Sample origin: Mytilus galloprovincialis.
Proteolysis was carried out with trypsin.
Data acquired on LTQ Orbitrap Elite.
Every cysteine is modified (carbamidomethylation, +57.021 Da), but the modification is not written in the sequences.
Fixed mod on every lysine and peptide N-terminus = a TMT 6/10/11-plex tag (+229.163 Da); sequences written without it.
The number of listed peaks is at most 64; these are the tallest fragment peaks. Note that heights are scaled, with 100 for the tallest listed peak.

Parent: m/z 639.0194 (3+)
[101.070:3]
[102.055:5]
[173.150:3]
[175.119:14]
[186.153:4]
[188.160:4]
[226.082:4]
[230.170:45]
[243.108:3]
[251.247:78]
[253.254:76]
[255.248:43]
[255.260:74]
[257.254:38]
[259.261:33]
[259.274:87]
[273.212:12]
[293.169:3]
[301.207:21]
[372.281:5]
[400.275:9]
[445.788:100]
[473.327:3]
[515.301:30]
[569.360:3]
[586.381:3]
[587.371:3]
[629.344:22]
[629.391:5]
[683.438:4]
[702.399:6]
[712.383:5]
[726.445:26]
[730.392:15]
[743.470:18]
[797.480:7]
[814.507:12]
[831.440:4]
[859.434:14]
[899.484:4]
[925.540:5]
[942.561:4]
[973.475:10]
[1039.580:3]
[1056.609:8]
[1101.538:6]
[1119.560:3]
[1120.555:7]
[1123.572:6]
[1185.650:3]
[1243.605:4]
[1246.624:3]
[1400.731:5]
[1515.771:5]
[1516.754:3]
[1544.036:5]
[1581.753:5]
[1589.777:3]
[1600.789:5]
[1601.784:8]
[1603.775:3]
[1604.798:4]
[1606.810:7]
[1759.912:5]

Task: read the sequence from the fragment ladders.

Charge 3+ and m/z 639.0194 put the neutral mass of the precursor at 1914.036 Da.

Start at 19.018 (water plus a proton) and follow the y series from the C-terminus:
y1 175.119: +156.101 = R
y 743.470: +568.351 = an unread stretch
y 814.507: +71.037 = A
y 942.561: +128.054 = Q
y 1056.609: +114.048 = N
y 1185.650: +129.041 = E
y 1400.731: +215.081 = possibly N + T, or Q + S
y 1515.771: +115.040 = D
From: last y ion; to: whole peptide (MH+); difference: 399.27 = possibly A + V, or G + L/I, after taking off the terminal +229.16

b series, N-terminal residue first, counted from a proton (1.007):
b1 301.207: +300.200 = A with the terminal +229.16
b2 400.275: +99.068 = V
b3 515.301: +115.026 = D
b4 629.344: +114.043 = N
b5 730.392: +101.048 = T
b6 859.434: +129.042 = E
b7 973.475: +114.041 = N
b8 1101.538: +128.063 = Q

Together the steps give AVDNTENQA<568.351>R, with each open stretch written as its mass.

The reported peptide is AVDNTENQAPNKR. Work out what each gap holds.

Gap 568.351 -> PNK(+229.16) (568.354)
Peptide mass: 1914.032 Da (calculated).

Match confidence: firm
Peak assignments: cleaved tag = 230.170 | b3 = 515.301 | y4-NH3 = 726.445 | b4 = 629.344 | b1 = 301.207 | y4 = 743.470 | b5 = 730.392 | b6 = 859.434 | y1 = 175.119 | y5 = 814.507 | a1 = 273.212 | b7 = 973.475 | b2 = 400.275 | y7 = 1056.609 | y5-NH3 = 797.480 | b8 = 1101.538 | a5 = 702.399 | y6-NH3 = 925.540 | y11 = 1515.771 | b5-H2O = 712.383 | y3-NH3 = 629.391 | y10 = 1400.731 | a2 = 372.281 | imm E = 102.055 | a6 = 831.440 | y6 = 942.561 | y7-NH3 = 1039.580 | y8 = 1185.650 | int. PNK = 569.360 | imm Q = 101.070